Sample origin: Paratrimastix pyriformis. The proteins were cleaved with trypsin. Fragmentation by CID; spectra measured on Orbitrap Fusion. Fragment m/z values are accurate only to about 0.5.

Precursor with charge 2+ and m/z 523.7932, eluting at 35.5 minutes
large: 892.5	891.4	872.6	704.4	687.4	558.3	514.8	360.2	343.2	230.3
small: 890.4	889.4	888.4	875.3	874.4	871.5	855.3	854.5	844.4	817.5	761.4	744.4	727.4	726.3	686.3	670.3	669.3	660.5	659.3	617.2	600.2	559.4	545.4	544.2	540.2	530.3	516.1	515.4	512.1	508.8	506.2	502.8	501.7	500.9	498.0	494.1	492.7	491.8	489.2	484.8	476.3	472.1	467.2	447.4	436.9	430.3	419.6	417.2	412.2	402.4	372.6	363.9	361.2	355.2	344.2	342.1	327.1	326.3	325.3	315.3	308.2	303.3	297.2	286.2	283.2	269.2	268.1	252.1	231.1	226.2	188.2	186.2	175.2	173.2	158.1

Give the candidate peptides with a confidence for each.
(tmt)-LSQEGQR
Conf.: firm, 99%

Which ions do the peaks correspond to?
687.4 -> b(4), 360.2 -> y(3), 514.8 -> prec-18^2, 704.4 -> y(6), 872.6 -> b(6), 343.2 -> b(1), 558.3 -> b(3), 744.4 -> b(5), 175.2 -> y(1), 430.3 -> b(2), 315.3 -> a(1), 361.2 -> y(3) iso1, 489.2 -> y(4), 286.2 -> y(2)-17, 670.3 -> b(4)-17, 158.1 -> y(1)-17, 530.3 -> a(3), 686.3 -> y(6)-18, 669.3 -> b(4)-18, 559.4 -> b(3) iso1